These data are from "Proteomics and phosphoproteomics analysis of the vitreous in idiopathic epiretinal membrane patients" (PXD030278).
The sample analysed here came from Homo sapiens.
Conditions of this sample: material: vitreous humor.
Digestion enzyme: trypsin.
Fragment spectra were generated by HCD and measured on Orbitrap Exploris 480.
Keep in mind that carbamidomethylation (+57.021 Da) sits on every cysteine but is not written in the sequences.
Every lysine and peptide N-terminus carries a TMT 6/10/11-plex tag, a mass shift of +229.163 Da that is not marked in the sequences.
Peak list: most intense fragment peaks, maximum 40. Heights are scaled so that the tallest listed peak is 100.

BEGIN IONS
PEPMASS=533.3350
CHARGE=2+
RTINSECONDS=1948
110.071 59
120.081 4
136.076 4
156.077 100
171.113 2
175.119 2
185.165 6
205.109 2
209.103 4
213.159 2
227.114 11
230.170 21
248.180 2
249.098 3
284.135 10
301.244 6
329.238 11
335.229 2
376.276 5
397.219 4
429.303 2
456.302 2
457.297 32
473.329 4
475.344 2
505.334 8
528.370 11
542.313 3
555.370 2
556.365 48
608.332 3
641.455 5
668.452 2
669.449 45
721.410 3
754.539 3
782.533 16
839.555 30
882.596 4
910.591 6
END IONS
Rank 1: VQVLLGAH, probability 0.99
Modifications: only the fixed ones; Elemental formula: C46[13C]4H85N12[15N]O12; Calculated monoisotopic mass: 1064.6545 Da; Bond coverage: 7 of 7; Organism: Homo sapiens; Observed mass: 1064.655 Da; Peptide ends: one end was not made by the enzyme; Order not fixed by the main ion series: none
Marked peaks: 156.077 y1; 227.114 y2; 284.135 y3; 397.219 y4; 329.238 b1; 457.297 b2; 556.365 b3; 669.449 b4; 782.533 b5; 839.555 b6; 910.591 b7; 209.103 y2-H2O; 301.244 a1; 429.303 a2; 528.370 a3; 641.455 a4; 754.539 a5; 882.596 a7; 171.113 int(LG); 185.165 int(VL-CO); 213.159 int(VL); 110.071 Imm-H; 230.170 cleaved tag